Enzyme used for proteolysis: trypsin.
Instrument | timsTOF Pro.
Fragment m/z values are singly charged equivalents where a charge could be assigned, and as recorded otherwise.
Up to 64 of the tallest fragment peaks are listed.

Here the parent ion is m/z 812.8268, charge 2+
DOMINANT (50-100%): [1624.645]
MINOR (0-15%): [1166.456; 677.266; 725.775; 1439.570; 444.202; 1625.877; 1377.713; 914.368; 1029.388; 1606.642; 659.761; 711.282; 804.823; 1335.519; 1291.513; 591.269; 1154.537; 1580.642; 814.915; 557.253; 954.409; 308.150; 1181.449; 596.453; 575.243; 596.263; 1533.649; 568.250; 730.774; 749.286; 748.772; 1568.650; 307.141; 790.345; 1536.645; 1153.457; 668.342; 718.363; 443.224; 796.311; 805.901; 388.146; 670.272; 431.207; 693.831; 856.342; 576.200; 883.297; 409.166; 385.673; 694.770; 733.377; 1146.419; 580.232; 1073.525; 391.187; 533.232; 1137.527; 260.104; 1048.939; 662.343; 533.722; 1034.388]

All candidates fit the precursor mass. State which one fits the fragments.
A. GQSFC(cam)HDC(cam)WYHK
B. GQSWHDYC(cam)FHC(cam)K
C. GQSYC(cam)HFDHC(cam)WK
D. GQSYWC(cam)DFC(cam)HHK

Best fit: B

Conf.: 99%
Ions assigned:
  307.141 y2
  444.202 y3
  591.269 y4
  596.263 b5
  659.761 b10++
  711.282 b6
  730.774 b11-H2O++
  856.342 b7-H2O
  914.368 y6
  1029.388 y7
  1034.388 b8
  1153.457 a9
  1166.456 y8
  1181.449 b9
  1335.519 y9-NH3
  1439.570 y10
  1624.645 parent